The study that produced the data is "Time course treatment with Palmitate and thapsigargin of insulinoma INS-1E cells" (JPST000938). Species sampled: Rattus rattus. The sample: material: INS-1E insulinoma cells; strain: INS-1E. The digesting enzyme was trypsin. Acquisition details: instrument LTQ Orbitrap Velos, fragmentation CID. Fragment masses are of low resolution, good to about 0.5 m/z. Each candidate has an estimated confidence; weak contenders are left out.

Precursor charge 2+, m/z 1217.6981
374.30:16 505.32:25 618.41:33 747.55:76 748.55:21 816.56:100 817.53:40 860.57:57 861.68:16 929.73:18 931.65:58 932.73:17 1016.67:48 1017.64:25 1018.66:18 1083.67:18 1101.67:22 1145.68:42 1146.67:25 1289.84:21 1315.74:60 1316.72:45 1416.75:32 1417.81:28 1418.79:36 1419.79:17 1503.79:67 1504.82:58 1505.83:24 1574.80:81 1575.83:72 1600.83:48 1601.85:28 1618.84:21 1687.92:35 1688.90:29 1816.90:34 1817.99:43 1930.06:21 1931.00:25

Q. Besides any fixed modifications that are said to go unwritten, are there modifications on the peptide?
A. Yes, the peptide bears an iTRAQ 8-plex tag on the N-terminus.

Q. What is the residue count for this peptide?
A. The peptide is 20 residues long.

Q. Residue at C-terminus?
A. Arginine [R].

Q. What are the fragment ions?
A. b2+ at 505.32; b3+ at 618.41; b4+ at 747.55; b4+ iso1 at 748.55; y7+ at 816.56; y7+ iso1 at 817.53; b5+ at 860.57; b5+ iso1 at 861.68; y8+ at 929.73; b6+ at 931.65; b6+ iso1 at 932.73; y9+ at 1016.67; y9+ iso1 at 1017.64; b8-H2O+ at 1101.67; y10+ at 1145.68; y10+ iso1 at 1146.67; b10+ at 1289.84; y12+ at 1315.74; y12+ iso1 at 1316.72; y13+ at 1416.75; y13+ iso1 at 1417.81; b11+ at 1418.79; b11+ iso1 at 1419.79; y14+ at 1503.79; y14+ iso1 at 1504.82; y15+ at 1574.80; y15+ iso1 at 1575.83; b13-H2O+ at 1600.83; b13-H2O+ iso1 at 1601.85; b13+ at 1618.84; y16+ at 1687.92; y16+ iso1 at 1688.90; y17+ at 1816.90; y17+ iso1 at 1817.99; y18+ at 1930.06; y18+ iso1 at 1931.00

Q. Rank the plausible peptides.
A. [iTRAQ8plex]-SIIEIASTGIESLPVNFALR
Reliability: 0.99

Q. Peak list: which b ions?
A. b2, b3, b4, b5, b6, b10, b11 and b13.